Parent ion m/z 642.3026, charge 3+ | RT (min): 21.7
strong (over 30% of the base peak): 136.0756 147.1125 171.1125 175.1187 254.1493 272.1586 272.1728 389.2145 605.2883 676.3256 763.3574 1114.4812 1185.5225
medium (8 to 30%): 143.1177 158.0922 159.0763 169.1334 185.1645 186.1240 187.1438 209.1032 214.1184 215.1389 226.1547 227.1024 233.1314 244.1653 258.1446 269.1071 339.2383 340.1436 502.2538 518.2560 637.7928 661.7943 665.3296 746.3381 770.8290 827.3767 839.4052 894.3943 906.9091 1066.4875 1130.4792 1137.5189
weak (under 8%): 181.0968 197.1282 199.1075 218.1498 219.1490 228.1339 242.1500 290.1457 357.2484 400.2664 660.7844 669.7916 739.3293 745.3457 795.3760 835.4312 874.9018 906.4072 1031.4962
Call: LGTLAM(+15.99)HAGYMSASEVDR (prob. 99%)
PTMs: oxidation on M6; Monoisotopic mass: 1923.8819 Da; Mass error: +2.1 ppm; Share of listed intensity explained: 67%; Bonds covered: 15 of 17; From protein: Chemotaxis phosphatase CheX-like domain-containing protein (RIL182_02084, C7GDG5); Observed mass: 1923.886 Da; Order not fixed by the main ion series: A5-M6, G9-Y10
Peak annotations:
- 136.08: immonium Y
- 143.12: a(2)+
- 158.09: y(1)-NH3+
- 159.08: internal GT
- 171.11: b(2)+
- 175.12: y(1)+
- 187.14: internal TL-CO
- 197.13: internal TL-H2O
- 209.10: internal HA
- 215.14: internal TL
- 244.17: a(3)+
- 254.15: b(3)-H2O+
- 272.16: b(3)+
- 290.15: y(2)+
- 389.21: y(3)+
- 518.26: y(4)+
- 605.29: y(5)+
- 661.79: y(12)++
- 676.33: y(6)+
- 745.35: y(7)-H2O+
- 746.34: y(7)-NH3+
- 763.36: y(7)+
- 770.83: y(14)++
- 795.38: y(15)-CH4SO++
- 827.38: y(15)++
- 894.39: y(8)+
- 906.41: y(17)++
- 1031.50: b(10)+
- 1114.48: y(10)+
- 1185.52: y(11)+

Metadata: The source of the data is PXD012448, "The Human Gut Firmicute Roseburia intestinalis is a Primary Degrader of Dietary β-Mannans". The biological material was derived from Roseburia intestinalis L1-82. The study asks how the gut Firmicute Roseburia intestinalis degrades dietary β-mannans. Cultures grown on YCFA with glucose or acetylated galactoglucomannan (AcGGM) as sole carbon source were compared by label-free proteomics of gel-fractionated proteins. The sample: strain: L1-82; genome: PRJNA30005; medium: YCFA with 0.5% glucose; time: mid-exponential phase. Digest: trypsin. Acquisition details: instrument Q Exactive, fragmentation HCD.